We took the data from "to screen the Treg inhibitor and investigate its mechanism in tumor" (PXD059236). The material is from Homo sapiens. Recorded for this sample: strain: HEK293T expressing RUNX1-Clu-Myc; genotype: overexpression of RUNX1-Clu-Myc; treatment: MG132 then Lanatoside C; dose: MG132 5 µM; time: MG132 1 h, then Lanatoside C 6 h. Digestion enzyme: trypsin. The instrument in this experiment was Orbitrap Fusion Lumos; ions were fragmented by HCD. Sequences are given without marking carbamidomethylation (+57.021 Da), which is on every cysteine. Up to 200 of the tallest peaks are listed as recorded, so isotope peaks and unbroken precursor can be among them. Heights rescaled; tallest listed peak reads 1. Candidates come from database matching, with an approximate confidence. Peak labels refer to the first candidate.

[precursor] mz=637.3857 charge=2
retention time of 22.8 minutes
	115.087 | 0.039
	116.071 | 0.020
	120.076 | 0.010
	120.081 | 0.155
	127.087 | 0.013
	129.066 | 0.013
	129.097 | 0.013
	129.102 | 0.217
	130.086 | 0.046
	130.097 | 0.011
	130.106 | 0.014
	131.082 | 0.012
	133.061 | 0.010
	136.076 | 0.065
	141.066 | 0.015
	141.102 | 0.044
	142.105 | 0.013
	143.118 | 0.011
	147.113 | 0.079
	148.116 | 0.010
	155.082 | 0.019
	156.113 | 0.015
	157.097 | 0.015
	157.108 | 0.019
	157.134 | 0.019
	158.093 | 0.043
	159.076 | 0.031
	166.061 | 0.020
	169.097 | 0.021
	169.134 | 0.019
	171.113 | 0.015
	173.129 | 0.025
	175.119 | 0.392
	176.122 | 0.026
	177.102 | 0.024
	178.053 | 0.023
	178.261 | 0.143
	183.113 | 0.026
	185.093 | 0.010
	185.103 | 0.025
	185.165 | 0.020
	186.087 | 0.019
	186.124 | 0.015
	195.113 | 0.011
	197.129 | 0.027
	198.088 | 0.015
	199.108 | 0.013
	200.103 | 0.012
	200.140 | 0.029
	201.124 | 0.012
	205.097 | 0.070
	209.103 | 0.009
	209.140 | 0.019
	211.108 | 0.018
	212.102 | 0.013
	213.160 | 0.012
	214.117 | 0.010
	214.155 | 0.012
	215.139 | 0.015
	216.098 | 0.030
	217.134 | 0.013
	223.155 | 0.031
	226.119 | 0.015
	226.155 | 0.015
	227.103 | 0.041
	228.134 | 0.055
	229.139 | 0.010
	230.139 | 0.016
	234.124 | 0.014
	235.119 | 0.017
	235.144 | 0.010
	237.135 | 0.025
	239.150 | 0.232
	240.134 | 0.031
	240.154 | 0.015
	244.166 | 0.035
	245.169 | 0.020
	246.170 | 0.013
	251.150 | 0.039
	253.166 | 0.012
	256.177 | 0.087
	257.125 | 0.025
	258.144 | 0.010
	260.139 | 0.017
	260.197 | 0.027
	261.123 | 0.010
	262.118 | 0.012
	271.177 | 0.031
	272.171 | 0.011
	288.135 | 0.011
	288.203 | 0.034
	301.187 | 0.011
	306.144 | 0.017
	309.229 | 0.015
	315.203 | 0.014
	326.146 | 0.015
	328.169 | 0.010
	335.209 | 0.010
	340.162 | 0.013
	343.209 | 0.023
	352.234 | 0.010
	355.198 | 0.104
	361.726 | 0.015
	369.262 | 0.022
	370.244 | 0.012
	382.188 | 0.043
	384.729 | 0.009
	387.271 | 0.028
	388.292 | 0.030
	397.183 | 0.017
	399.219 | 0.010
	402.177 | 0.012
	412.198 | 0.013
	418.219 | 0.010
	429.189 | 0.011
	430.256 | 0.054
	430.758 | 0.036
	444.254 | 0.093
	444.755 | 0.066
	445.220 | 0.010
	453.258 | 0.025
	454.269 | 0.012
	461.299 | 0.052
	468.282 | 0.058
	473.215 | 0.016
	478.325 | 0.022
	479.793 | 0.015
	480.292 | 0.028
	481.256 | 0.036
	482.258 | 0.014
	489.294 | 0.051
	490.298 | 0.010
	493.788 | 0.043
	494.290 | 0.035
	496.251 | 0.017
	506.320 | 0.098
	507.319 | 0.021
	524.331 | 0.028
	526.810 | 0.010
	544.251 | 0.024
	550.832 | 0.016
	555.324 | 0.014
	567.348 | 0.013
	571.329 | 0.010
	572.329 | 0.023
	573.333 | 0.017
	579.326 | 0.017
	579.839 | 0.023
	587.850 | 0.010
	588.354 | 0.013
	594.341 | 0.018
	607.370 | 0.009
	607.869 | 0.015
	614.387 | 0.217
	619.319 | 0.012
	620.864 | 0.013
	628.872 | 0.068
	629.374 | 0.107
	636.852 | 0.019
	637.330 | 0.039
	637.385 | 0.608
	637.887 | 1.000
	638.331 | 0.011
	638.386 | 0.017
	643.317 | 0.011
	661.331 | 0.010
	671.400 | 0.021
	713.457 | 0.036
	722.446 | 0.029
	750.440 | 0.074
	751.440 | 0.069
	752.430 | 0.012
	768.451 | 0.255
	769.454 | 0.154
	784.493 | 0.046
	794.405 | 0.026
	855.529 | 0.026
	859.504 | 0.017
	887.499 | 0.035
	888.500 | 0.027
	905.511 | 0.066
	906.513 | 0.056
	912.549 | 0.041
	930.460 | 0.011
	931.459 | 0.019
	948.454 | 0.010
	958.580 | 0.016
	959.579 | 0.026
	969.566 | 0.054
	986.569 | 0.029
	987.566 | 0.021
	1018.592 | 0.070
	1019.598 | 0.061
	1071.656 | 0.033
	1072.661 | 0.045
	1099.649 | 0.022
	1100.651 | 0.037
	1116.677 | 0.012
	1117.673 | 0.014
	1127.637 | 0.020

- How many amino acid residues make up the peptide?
  It contains 10 residues.

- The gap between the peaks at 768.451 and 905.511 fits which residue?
  Peak-to-peak difference 137.060; matches histidine (H), residue mass 137.059.

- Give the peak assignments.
  120.08,Imm-F
157.11,y1-18
158.09,y1-17
175.12,y1
176.12,y1 isotope
185.17,int. VI-28
209.14,int. HV-28
213.16,int. VI
223.16,int. LH-28
235.12,int. HP
237.14,int. HV
239.15,b2-17
240.15,b2-17 isotope
251.15,int. LH
256.18,b2
271.18,y2-17
288.20,y2
352.23,b3-17
369.26,b3
370.24,y3-17
382.19,int. HPF
384.73,y6^2
387.27,y3
444.25,b7^2
444.76,b7^2 isotope
453.26,y7^2
478.33,a4
481.26,int. PFHV
482.26,int. PFHV isotope
489.29,b4-17
490.30,b4-17 isotope
493.79,b8^2
494.29,b8^2 isotope
506.32,b4
507.32,b4 isotope
524.33,y4
587.85,y9^2
588.35,y9^2 isotope
594.34,int. PFHVI
628.87,precursor-17^2
637.39,precursor^2
671.40,y5
722.45,a6
750.44,b6
751.44,b6 isotope
768.45,y6
769.45,y6 isotope
859.50,a7
887.50,b7
888.50,b7 isotope
905.51,y7
906.51,y7 isotope
986.57,b8
987.57,b8 isotope
1018.59,y8
1019.60,y8 isotope
1071.66,a9
1099.65,b9

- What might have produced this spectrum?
  VRLHPFHVIR
Estimated confidence: 0.99